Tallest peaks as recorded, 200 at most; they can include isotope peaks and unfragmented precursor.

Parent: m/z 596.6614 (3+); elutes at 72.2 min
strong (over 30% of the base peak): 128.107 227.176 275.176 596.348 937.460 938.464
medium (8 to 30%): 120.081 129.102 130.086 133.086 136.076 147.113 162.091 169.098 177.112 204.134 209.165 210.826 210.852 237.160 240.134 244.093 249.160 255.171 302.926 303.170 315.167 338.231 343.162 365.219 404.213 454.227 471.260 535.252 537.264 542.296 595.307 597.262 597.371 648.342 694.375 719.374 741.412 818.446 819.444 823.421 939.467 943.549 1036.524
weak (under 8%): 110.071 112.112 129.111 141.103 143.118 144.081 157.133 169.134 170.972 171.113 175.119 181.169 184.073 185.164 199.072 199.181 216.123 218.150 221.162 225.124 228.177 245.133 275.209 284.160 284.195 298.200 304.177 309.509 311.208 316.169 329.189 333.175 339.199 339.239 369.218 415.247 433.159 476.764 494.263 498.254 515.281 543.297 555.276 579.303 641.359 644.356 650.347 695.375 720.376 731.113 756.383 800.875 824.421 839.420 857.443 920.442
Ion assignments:
mz,ion
275.176,a2
719.374,y7
818.446,y8
240.134,internal-PAA
535.252,y5
303.170,b2
542.296,b5
648.342,y6
454.227,internal-PAAVD
136.076,imm. Y
404.213,y4
471.260,b4
204.134,y2
819.444,y8 13C
130.086,y1-17
315.167,y3-18
147.113,y1
129.102,y1-18
839.420,b8-18
641.359,b6
543.297,b5 13C
333.175,y3
112.112,a1
555.276,internal-PAAVDT
650.347,y13-18^2
756.383,b7
720.376,y7 13C
857.443,b8
284.195,internal-IVA
316.169,internal-AIM
304.177,b2 13C
Leading candidate: (+26.02)-LYPAAVDTIVAIMAEGK, highly likely, 90%
Mods: an acetaldehyde adduct on the N-terminus | Calculated mass: 1786.9539 Da | Precursor mass error: +4.7 ppm | Explained intensity: 31% | Cleavages seen: 14 of 16 | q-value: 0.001 | Taxon: Homo sapiens

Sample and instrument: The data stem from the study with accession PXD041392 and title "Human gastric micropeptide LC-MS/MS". Origin (species): Homo sapiens. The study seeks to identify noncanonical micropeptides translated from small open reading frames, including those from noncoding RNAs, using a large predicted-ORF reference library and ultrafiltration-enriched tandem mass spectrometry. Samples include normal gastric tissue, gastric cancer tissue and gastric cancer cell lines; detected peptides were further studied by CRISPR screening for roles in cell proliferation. Sample details: extract: 3-10 kDa ultrafiltration fraction. Proteolytic enzyme: trypsin. Instrument: Orbitrap Fusion Lumos; fragmentation: HCD.